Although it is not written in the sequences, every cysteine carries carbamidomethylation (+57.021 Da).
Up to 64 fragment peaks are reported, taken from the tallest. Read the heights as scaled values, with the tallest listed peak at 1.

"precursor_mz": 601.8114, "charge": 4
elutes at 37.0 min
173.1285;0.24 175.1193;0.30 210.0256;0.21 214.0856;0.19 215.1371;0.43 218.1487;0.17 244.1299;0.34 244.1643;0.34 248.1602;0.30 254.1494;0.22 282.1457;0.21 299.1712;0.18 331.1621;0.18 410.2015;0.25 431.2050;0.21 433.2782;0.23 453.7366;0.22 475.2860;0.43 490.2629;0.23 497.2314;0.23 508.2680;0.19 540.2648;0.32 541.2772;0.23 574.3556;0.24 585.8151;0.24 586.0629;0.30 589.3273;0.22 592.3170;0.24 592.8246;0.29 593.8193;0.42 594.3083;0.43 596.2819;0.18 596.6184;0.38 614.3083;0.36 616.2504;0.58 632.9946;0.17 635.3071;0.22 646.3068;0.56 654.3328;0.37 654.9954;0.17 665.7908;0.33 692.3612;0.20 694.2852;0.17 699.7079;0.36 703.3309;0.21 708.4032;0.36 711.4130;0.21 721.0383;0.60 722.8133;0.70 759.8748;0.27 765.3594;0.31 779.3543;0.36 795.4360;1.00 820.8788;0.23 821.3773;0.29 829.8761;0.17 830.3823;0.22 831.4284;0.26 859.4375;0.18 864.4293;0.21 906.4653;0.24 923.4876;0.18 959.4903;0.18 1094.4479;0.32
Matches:
1) SGVSIDKAKLNPDGSM(ox)GLEASRR | 0.90
Modifications: oxidation on M16
Formula: C98H170N32O36S
Monoisotopic mass: 2403.2176 Da
Source protein: Voltage dependent anion channel (VDAC, D8LG27)
Protein positions: 110-132
Species: Ectocarpus siliculosus
Residues whose order the peaks leave open: S1-V3, A8-K9, P12-D13, G14-R22
Peak assignments: 175.1193 y1, 244.1299 b3, 331.1621 b4, 431.2050 y12^3, 508.2680 y10-64^2, 540.2648 y10^2, 585.8151 p-64^4, 586.0629 p-64^4+i, 614.3083 y12-64^2, 646.3068 y12^2, 654.3328 y18^3, 703.3309 y13^2, 721.0383 y20^3, 759.8748 y14^2, 859.4375 y16^2, 923.4876 y17^2

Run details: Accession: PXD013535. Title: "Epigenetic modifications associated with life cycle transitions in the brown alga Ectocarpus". Species: Ectocarpus siliculosus. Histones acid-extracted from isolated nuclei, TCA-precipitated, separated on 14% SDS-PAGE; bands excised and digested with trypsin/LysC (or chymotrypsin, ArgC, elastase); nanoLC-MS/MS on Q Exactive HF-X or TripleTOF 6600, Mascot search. Recorded for this sample: strain: Ec32; material: histones from isolated nuclei; extract: acid-extracted histones, SDS-PAGE gel band, protease digest. Enzymatic digestion was performed using trypsin. Instrument = Q Exactive HF-X; fragmentation = HCD.